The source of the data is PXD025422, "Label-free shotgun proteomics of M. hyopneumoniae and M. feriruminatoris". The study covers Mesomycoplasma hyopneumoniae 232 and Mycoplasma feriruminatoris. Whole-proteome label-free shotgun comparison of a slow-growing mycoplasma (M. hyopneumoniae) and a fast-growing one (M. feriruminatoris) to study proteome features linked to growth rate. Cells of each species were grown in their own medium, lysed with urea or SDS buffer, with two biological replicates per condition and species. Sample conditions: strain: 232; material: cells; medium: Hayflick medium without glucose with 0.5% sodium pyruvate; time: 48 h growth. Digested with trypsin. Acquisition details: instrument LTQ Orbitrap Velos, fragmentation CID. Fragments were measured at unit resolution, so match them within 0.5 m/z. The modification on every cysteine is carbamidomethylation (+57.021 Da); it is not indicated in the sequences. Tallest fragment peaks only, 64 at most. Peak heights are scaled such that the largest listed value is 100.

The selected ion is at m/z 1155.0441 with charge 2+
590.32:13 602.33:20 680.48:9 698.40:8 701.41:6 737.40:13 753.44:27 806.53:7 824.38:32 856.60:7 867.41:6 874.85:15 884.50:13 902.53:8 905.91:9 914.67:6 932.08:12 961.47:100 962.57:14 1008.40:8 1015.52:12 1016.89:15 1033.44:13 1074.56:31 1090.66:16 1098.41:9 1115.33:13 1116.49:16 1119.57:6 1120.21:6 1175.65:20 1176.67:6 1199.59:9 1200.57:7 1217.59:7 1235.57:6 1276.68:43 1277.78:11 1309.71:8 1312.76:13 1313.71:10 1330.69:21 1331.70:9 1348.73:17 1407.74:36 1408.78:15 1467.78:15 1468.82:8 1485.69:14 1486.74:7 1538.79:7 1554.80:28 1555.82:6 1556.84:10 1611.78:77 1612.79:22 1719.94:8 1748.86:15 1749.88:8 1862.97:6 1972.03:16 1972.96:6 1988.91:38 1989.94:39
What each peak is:
y5: 590.32
b6-H2O: 680.48
b6: 698.40
b7-H2O: 737.40
y6: 753.44
y7: 824.38
b8-H2O: 884.50
b8: 902.53
y16++: 932.08
y8: 961.47
y8 13C: 962.57
b9-H2O: 1015.52
b9: 1033.44
y9: 1074.56
y19++: 1090.66
b10-H2O: 1116.49
y10: 1175.65
y10 13C: 1176.67
b11-H2O: 1217.59
b11: 1235.57
y11: 1276.68
y11 13C: 1277.78
b12-H2O: 1330.69
b12: 1348.73
y12: 1407.74
y12 13C: 1408.78
b13-H2O: 1467.78
b13: 1485.69
b13 13C: 1486.74
b14-H2O: 1538.79
y13: 1554.80
y13 13C: 1555.82
b14: 1556.84
y14: 1611.78
y14 13C: 1612.79
b15: 1719.94
y15: 1748.86
y15 13C: 1749.88
y16: 1862.97
b18-H2O: 1988.91
b18-H2O 13C: 1989.94
Proposed peptide: EFGINHGFMTTIHAYTADQR [99%]
Modifications: none
Formula: C102H149N29O31S
Intensity explained: 79%
From protein: Glyceraldehyde-3-phosphate dehydrogenase (gap, Q602B4)
Position in protein: 171-190
Measured neutral mass: 2308.074 Da